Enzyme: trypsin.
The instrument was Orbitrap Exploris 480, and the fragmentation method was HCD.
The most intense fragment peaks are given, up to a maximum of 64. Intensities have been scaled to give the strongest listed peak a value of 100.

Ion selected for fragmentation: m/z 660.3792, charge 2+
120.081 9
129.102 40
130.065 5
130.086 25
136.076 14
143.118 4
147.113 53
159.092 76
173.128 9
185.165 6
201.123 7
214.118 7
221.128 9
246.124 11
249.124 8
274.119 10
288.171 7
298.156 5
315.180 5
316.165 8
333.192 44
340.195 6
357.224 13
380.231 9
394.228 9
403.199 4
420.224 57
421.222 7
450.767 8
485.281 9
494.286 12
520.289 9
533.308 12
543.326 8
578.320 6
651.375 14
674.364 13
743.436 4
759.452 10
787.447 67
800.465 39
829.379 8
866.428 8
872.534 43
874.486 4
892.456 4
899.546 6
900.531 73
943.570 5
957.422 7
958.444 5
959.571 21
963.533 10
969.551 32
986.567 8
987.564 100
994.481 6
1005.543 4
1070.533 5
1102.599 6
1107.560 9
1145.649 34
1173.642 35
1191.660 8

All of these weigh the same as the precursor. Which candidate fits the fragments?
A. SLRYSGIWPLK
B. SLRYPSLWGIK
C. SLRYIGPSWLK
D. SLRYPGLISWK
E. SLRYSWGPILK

D: SLRYPGLISWK.

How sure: high, 99%
Peak annotations: {"147.113": "y1", "333.192": "y2", "420.224": "y3", "533.308": "y4", "800.465": "y7", "963.533": "y8", "201.123": "b2", "357.224": "b3", "520.289": "b4", "674.364": "b6", "787.447": "b7", "394.228": "b7++", "900.531": "b8", "450.767": "b8++", "987.564": "b9", "494.286": "b9++", "1173.642": "b10", "129.102": "y1-H2O", "130.086": "y1-NH3", "315.180": "y2-H2O", "316.165": "y2-NH3", "403.199": "y3-NH3", "1102.599": "y9-NH3", "340.195": "b3-NH3", "969.551": "b9-H2O", "485.281": "b9-H2O++", "578.320": "b10-H2O++", "173.128": "a2", "759.452": "a7", "872.534": "a8", "959.571": "a9", "1145.649": "a10", "651.375": "precursor-H2O++", "246.124": "internal SW-CO", "274.119": "internal SW", "136.076": "imm. Y", "159.092": "imm. W"}